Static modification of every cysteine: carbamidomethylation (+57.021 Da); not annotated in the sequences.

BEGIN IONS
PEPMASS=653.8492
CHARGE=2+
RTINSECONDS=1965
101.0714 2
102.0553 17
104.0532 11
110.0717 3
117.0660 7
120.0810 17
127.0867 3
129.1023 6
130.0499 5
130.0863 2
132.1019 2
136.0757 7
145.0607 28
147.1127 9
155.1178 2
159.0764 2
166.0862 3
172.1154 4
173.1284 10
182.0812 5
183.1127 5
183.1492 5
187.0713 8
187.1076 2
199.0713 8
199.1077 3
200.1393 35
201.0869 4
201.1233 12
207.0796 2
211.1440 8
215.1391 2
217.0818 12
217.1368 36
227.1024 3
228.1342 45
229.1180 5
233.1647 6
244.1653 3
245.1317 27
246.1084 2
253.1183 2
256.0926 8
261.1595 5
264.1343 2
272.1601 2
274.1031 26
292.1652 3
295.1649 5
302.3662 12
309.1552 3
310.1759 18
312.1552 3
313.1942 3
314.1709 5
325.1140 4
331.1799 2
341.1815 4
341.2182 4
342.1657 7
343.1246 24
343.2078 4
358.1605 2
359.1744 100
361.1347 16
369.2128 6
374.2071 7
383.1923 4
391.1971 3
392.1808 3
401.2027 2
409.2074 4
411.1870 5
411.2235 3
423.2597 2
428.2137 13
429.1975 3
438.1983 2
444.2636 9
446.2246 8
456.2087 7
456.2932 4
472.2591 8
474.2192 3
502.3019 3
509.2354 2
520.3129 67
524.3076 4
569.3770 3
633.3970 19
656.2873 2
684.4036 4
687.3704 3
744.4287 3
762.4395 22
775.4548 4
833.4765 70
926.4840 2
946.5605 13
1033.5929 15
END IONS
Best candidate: SGQ(deam)SIAELPLYK
Estimated confidence: low
Other candidates: SGQ(deam)SIAEIPLYK, low
Leucine and isoleucine cannot be told apart here.
Neutral mass: 1305.684 Da
Fragment annotation for the leading candidate: 833.4765 (y7), 520.3129 (y4), 145.0607 (b2), 274.1031 (b3), 343.1246 (b4-H2O), 762.4395 (y6), 633.3970 (y5), 310.1759 (y2), 102.0553 (E immonium), 361.1347 (b4), 1033.5929 (y9), 946.5605 (y8), 147.1127 (y1), 256.0926 (b3-H2O), 446.2246 (a5), 374.2071 (int. PLY), 456.2087 (b5-H2O), 117.0660 (a2), 136.0757 (Y immonium), 129.1023 (y1-H2O), 314.1709 (int. IAE), 292.1652 (y2-H2O), 411.2235 (int. AELP), 474.2192 (b5), 502.3019 (y4-H2O), 744.4287 (y6-H2O), 246.1084 (a3), 423.2597 (y3), 272.1601 (int. SIA), 130.0863 (y1-NH3), 401.2027 (int. Q(deam)SIA), 656.2873 (b7-H2O)

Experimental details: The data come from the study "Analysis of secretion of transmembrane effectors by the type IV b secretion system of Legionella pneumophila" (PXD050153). This one is from Legionella pneumophila. Peptides were generated by digestion with trypsin. The mass spectrometer used was Q Exactive, with HCD as the fragmentation method.